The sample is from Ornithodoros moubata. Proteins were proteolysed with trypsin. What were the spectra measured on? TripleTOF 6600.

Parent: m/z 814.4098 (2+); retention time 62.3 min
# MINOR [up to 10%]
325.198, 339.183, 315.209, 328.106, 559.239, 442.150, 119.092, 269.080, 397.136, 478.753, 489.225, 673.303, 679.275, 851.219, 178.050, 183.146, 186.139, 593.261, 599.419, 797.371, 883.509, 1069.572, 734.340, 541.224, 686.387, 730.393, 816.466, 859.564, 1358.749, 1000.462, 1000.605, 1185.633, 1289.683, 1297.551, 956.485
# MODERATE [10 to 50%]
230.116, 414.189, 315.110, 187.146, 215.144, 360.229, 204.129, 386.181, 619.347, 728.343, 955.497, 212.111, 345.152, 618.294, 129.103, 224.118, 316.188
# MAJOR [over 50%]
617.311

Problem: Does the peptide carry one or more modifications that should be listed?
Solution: Yes, namely carbamidomethylation on C11.

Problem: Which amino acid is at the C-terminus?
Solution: Residue: lysine (K).

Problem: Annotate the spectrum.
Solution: 129.10 = y1-H2O, 187.15 = a2, 204.13 = y2, 215.14 = b2, 315.11 = int. PC(cam)G, 316.19 = b3, 360.23 = y4, 414.19 = int. PC(cam)GV, 617.31 = y6, 673.30 = b6, 728.34 = y7-NH3, 955.50 = y9, 956.49 = y9 13C, 1069.57 = y10

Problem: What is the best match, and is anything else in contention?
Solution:
1. TLTQDNPLQPC(cam)GVGK, probability 0.99

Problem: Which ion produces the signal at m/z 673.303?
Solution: At m/z 673.303: b6, corresponding to the first 6 residues (TLTQDN), charge 1+.

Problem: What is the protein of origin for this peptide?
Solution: Cystatin-2 (A0A1Z5L5T0), residues 419 to 433.

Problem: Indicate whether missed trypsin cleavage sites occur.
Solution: There are none.

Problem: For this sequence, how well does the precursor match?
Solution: The theoretical value, m/z 814.4091, yields a relative error of +0.9 ppm.